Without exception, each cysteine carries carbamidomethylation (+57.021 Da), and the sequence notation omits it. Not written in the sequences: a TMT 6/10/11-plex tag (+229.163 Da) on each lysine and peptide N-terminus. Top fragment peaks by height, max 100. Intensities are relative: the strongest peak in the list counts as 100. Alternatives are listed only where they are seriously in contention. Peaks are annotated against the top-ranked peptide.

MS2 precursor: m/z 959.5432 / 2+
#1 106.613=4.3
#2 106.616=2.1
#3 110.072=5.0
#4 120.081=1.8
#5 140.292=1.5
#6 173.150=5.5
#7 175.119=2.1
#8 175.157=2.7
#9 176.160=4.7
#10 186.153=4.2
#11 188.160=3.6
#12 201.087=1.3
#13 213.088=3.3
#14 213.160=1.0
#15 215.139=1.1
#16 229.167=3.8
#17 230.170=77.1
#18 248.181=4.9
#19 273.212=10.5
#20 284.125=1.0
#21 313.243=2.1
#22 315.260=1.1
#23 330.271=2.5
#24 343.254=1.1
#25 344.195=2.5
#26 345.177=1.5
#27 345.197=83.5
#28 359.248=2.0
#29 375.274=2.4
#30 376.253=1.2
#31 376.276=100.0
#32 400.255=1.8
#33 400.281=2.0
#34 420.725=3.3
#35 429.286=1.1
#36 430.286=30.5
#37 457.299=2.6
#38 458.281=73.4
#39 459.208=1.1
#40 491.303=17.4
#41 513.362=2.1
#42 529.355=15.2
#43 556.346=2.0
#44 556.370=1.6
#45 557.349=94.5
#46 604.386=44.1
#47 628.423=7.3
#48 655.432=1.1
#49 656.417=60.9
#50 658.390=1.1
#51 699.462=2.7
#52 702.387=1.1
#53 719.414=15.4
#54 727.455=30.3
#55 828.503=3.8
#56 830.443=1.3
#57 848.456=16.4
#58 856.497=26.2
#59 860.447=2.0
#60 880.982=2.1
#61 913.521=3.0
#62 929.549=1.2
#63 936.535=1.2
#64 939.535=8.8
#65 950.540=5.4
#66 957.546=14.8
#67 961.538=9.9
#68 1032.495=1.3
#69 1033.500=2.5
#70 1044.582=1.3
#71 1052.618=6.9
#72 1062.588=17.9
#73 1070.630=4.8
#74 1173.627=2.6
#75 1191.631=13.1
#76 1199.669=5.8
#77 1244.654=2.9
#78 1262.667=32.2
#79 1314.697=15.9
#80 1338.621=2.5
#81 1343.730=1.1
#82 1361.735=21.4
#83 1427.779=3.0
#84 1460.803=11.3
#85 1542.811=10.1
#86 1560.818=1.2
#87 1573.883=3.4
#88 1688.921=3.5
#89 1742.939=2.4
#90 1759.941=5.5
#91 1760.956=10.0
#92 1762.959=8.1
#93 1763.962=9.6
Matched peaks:
  201.087 AE internal
  213.160 IV internal
  215.139 TL internal
  230.170 tag ion
  345.197 b1+
  359.248 y1-NH3+
  376.276 y1+
  430.286 a2+
  458.281 b2+
  459.208 TLED internal
  491.303 y2+
  529.355 a3+
  557.349 b3+
  604.386 y3+
  628.423 a4+
  656.417 b4+
  699.462 a5+
  702.387 y4-NH3+
  719.414 y4+
  727.455 b5+
  828.503 a6+
  830.443 y5-H2O+
  848.456 y5+
  856.497 b6+
  929.549 a7+
  939.535 b7-H2O+
  950.540 p-H2O++
  957.546 b7+
  961.538 y6+
  1044.582 y7-H2O+
  1052.618 b8-H2O+
  1062.588 y7+
  1070.630 b8+
  1173.627 y8-H2O+
  1191.631 y8+
  1199.669 b9+
  1244.654 y9-H2O+
  1262.667 y9+
  1314.697 b10+
  1343.730 y10-H2O+
  1361.735 y10+
  1427.779 b11+
  1460.803 y11+
  1542.811 b12+
  1573.883 y12+
Suggested sequence: DIVVAETLEDLDK [0.99]
Mods: only the fixed ones
Elemental formula: C79[13C]8H146N16[15N]2O29
Precursor error: +0.3 ppm
Matched intensity: 86%
Cleavages seen: 12 of 12
From protein: Reticulocalbin-3 (Rcn3, I6L9G5)
Location: 202-214
Species: Rattus norvegicus

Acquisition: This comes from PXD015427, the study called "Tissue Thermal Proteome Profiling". Sample: Rattus norvegicus. Proteins were digested with trypsin. Fragmentation: HCD; instrument: Q Exactive.